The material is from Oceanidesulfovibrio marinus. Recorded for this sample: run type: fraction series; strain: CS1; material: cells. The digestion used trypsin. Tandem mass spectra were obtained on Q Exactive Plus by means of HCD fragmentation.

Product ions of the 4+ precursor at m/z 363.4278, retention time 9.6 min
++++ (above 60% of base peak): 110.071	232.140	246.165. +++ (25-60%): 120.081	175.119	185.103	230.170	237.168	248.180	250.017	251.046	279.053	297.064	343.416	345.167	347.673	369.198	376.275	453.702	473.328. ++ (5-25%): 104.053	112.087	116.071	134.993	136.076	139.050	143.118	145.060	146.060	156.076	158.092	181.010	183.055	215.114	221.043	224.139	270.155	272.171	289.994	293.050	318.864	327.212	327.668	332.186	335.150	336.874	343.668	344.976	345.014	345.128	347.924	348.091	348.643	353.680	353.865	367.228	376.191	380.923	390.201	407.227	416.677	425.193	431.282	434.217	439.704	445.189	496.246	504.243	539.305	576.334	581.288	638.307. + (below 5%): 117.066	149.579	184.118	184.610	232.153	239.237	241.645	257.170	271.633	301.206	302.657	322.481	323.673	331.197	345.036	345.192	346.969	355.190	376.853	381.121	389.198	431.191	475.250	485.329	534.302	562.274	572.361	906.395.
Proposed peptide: (tmt)-C(cam)NM(ox)FNGLHGR (near certain, 99%)
Modifications: a TMT 6/10/11-plex tag on the N-terminus, carbamidomethylation on C1 and oxidation on M3
Formula: C57[13C]4H96N19[15N]O17S2
Calculated mass: 1449.6808 Da
Error: +0.9 ppm
Share of listed intensity explained: 31%
Cleavages seen: 7 of 9
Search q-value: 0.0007
Observed mass: 1449.682 Da
Order taken from the database: M3-N5
Peaks accounted for: 110.071 (imm H) | 232.140 (y2+) | 185.103 (y3++) | 120.081 (imm F) | 230.170 (intact tag) | 369.198 (y3+) | 175.119 (y1+) | 504.243 (b2+) | 270.155 (y5++) | 539.305 (y5+) | 390.201 (b1+) | 104.053 (imm M) | 158.092 (y1-NH3+) | 112.087 (imm R-NH3) | 215.114 (y2-NH3+) | 241.645 (y4++)